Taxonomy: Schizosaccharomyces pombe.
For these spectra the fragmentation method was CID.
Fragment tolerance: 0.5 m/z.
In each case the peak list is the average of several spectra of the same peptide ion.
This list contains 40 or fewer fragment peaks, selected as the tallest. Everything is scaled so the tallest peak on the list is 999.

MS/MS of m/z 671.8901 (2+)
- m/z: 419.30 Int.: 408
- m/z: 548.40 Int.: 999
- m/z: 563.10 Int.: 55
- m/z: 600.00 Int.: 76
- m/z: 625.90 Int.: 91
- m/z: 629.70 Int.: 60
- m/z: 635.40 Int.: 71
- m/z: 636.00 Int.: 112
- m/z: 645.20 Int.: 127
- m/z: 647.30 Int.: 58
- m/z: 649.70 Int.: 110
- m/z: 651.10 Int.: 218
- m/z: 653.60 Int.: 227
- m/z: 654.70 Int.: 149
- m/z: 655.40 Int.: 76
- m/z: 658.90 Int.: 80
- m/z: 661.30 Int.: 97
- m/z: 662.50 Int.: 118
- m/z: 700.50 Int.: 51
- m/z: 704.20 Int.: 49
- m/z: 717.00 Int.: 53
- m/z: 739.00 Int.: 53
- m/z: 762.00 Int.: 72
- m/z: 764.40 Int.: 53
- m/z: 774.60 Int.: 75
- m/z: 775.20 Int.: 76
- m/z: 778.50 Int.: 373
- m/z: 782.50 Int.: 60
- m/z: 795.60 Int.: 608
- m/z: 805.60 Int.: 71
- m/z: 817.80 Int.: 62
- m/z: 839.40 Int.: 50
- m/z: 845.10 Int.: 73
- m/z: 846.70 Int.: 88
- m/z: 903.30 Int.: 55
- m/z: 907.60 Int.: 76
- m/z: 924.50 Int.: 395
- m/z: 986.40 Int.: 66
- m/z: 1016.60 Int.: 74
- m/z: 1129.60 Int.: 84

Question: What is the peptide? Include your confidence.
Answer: NVILELLEPFR (very high, 99%)

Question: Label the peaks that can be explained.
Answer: {"419.30": "y3", "548.40": "y4", "661.30": "y5", "774.60": "y6", "778.50": "b7-NH3", "795.60": "b7", "907.60": "b8-NH3", "924.50": "b8", "1016.60": "y8", "1129.60": "y9"}

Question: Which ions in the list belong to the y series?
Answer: y3, y4, y5, y6, y8 and y9.

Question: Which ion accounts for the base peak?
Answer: m/z 548.40 represents y4, namely the last 4 residues (EPFR), charge 1+.

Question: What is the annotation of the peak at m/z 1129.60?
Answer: The peak at m/z 1129.60 is the ion y9, which here means the last 9 residues (ILELLEPFR), charge 1+.